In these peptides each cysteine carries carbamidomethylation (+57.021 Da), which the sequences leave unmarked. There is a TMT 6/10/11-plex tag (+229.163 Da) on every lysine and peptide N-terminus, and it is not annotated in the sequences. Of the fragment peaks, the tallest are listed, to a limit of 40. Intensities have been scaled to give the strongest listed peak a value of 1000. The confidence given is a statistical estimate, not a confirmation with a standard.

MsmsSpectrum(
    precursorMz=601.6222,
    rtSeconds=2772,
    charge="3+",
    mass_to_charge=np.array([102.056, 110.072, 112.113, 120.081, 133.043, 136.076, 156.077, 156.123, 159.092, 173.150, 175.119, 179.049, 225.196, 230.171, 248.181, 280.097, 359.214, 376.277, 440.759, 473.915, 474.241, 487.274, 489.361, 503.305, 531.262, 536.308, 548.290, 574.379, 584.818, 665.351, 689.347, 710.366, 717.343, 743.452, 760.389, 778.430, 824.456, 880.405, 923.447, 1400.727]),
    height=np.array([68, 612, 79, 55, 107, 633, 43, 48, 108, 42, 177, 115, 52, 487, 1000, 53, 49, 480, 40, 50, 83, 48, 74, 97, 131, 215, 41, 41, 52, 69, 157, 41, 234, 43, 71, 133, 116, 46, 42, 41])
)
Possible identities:
1. EDGWYGSNECK [99%]
Modified residues: only the fixed ones
Molecular formula: C72[13C]8H117N17[15N]2O26S
Calculated mass: 1801.8347 Da
Error: +5.6 ppm
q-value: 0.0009
Source protein: Complement factor H (LOC100710693, I3JY19)
Protein positions: 446-456
Taxon: Oreochromis niloticus
Residues the ladder does not order: G6-N8
Interpreted peaks:
m/z 376.277: y1+
m/z 536.308: y2+
m/z 665.351: y3+
m/z 923.447: y6+
m/z 359.214: b1+
m/z 474.241: b2+
m/z 531.262: b3+
m/z 717.343: b4+
m/z 880.405: b5+
m/z 689.347: a4+
m/z 102.056: E immonium
m/z 133.043: C(cam) immonium
m/z 136.076: Y immonium
m/z 159.092: W immonium
m/z 230.171: tag ion

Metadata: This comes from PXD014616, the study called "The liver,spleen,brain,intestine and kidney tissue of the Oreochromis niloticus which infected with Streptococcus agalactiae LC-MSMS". The biological material was derived from Oreochromis niloticus niloticus. Recorded for this sample: fraction: 5. Digestion protease: trypsin. Recorded with HCD fragmentation (instrument: Q Exactive).